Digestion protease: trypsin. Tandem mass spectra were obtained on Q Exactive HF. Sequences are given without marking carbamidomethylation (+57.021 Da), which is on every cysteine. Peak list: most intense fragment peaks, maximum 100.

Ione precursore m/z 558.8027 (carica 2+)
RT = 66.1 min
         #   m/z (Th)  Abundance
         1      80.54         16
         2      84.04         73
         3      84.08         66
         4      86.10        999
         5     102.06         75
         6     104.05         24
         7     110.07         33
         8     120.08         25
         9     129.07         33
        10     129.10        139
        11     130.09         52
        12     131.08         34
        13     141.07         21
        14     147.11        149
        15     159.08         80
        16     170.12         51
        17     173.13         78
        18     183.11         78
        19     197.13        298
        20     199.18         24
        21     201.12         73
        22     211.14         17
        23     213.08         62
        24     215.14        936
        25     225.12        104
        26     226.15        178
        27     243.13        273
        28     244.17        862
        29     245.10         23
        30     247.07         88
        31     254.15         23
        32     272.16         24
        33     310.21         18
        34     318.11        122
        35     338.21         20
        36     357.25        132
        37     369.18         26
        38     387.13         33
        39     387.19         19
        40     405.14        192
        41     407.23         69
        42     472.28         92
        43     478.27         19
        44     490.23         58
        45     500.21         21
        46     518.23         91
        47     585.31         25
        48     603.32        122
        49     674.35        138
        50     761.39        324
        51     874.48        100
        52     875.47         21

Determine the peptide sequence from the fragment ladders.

For precursor m/z 558.8027 and charge 2+: neutral mass 1115.591 Da.

y ions, from the C-terminus, starting at water plus a proton (19.018):
y1 147.11: +128.09 = K
y2 244.17: +97.06 = P
y3 357.25: +113.08 = L/I
y4 472.28: +115.03 = D
y5 603.32: +131.04 = M
y6 674.35: +71.03 = A
y7 761.39: +87.04 = S
y8 874.48: +113.09 = L/I
From the final y ion to the full peptide (MH+): 242.12 = a gap that could be E + L/I, or K + N, or N + Q

Together the steps give [242.12]LSAMDLPK, with each open stretch written as its mass. Any L could be I.

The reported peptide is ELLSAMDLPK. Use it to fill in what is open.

EL accounts for the 242.12 gap (calc. 242.127).
Whole peptide: calculated 1115.590 Da, measured 1115.591.

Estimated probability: 99%
Ion assignments: Imm-E-H2O (84.04), Imm-K-NH3 (84.08), Imm-L/I (86.10), a1 (102.06), Imm-M (104.05), y1-H2O (129.10), y1-NH3 (130.09), int SA-CO (131.08), int SA-H2O (141.07), y1 (147.11), int SA (159.08), int LS-CO (173.13), int LS-H2O (183.11), int LS (201.12), int LP (211.14), a2 (215.14), b2-H2O (225.12), y2-H2O (226.15), b2 (243.13), y2 (244.17), int MD (247.07), int LSA-H2O (254.15), int LSA (272.16), int AMD (318.11), b3-H2O (338.21), y3 (357.25), int SAMD (405.14), y4 (472.28), y5-H2O (585.31), y5 (603.32), y6 (674.35), y7 (761.39), y8 (874.48)